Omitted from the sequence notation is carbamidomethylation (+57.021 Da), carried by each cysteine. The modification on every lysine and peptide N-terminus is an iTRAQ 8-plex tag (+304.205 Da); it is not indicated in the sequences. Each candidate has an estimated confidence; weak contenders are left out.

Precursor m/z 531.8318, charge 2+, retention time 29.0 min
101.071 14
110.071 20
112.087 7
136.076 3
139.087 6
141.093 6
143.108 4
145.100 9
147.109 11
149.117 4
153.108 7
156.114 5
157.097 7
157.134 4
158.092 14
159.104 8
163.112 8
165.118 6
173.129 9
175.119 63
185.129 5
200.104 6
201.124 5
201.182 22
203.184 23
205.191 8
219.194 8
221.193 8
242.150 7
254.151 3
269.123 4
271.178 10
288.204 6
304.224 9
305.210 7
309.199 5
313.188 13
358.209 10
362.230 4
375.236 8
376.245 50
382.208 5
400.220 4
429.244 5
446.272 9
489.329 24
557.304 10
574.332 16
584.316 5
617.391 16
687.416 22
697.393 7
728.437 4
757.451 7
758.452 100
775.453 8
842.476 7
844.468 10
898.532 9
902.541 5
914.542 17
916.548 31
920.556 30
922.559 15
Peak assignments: 175.119 (y1), 288.204 (y2), 375.236 (y3), 446.272 (y4), 574.332 (y5), 687.416 (y6), 376.245 (b1), 489.329 (b2), 617.391 (b3), 775.453 (b5), 158.092 (y1-17), 271.178 (y2-17), 358.209 (y3-17), 429.244 (y4-17), 557.304 (y5-17), 757.451 (b5-18), 313.188 (internal IQA), 400.220 (internal IQAS), 101.071 (immonium Q), 112.087 (immonium R-17)
Top hit: AIQASIR, firm
Modified residues: only the fixed ones
Calculated mass: 1061.6500 Da
Intensity explained: 39%
Cleavages seen: 6 of 6
Taxon: Capra hircus
Order not shown by the fragments: none

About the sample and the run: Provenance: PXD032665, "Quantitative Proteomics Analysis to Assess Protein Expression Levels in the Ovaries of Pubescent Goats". The sample was taken from Capra hircus. enzyme=trypsin. Measurements were performed with Q Exactive HF as the instrument.